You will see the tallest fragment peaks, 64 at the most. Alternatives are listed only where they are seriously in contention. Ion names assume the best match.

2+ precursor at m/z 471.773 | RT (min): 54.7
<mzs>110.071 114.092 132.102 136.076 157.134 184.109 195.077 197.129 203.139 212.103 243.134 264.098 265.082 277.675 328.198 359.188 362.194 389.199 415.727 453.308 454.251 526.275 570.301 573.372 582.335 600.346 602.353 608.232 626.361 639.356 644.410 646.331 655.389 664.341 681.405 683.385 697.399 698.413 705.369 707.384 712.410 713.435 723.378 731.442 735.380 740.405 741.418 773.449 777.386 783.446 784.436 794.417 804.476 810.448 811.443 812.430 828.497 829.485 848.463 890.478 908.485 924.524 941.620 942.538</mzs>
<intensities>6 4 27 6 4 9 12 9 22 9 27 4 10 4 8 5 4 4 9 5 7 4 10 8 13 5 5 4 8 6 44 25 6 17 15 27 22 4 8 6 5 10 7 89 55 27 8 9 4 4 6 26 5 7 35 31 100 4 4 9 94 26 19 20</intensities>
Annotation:
| m/z | ion |
|---|---|
| 114.092 | y1-H2O |
| 132.102 | y1 |
| 184.109 | a2 |
| 195.077 | b2-NH3 |
| 203.139 | y2 |
| 212.103 | b2 |
| 362.194 | b7-NH3++ |
| 526.275 | b5 |
| 573.372 | y5 |
| 626.361 | PSARLT internal |
| 639.356 | b6 |
| 644.410 | y6 |
| 712.410 | a7 |
| 713.435 | y7-H2O |
| 723.378 | b7-NH3 |
| 731.442 | y7 |
| 740.405 | b7 |
| 783.446 | a8 |
| 794.417 | b8-NH3 |
| 811.443 | b8 |
| 828.497 | y8 |
| 942.538 | parent |
Best match: NPSARLTAL, probability 0.98
Mods: none; Cleavages seen: 8 of 8; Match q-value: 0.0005; Precursor neutral mass: 941.531 Da; Stretches of unproven order: none

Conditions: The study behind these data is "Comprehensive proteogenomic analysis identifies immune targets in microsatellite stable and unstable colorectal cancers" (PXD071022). Sample species: Homo sapiens. Sample details: material: primary tumor tissue (colon); clinical group: colorectal adenocarcinoma; extract: HLA class I peptides (W6/32 immunoprecipitation). Prep note: protease digestion skipped. Instrument: Orbitrap Ascend.